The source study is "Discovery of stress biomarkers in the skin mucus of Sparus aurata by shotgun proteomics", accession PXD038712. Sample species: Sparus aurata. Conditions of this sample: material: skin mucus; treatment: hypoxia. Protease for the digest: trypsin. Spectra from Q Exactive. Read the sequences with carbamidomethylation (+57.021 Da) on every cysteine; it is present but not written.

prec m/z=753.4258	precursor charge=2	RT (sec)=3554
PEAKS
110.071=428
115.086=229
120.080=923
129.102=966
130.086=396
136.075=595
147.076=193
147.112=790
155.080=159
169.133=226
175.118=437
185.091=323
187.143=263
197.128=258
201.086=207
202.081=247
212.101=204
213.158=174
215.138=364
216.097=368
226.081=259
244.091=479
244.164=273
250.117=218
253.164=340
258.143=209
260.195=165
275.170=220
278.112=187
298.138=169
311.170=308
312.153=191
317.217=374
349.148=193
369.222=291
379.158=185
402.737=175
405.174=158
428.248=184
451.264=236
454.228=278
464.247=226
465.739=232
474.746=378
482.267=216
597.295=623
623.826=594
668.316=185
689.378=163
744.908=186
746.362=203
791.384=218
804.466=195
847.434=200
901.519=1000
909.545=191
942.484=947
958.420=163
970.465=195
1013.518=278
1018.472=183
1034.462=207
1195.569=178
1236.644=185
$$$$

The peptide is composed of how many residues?
Residue count: 13.

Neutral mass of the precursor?
1504.837 Da, obtained as 2 × (m/z − 1.00728).

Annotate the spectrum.
129.102 (y1-18) | 147.112 (y1) | 597.295 (b5) | 623.826 (b11^2) | 110.071 (imm(H)) | 130.086 (y1-17) | 474.746 (b8^2) | 317.217 (y3) | 253.164 (b2-17) | 465.739 (b8-18^2) | 482.267 (b4) | 847.434 (b7) | 909.545 (y8) | 744.908 (prec-17^2) | 1236.644 (y11) | 428.248 (y4-17) | 260.195 (y2)

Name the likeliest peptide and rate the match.
IRPDDHITIQGLK (prob. 99%)

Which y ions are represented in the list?
y1, y2, y3, y8 and y11.

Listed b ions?
b4, b5, b7, b8 and b11.

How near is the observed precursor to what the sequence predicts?
The theoretical value, m/z 753.4254, yields a relative error of +0.6 ppm.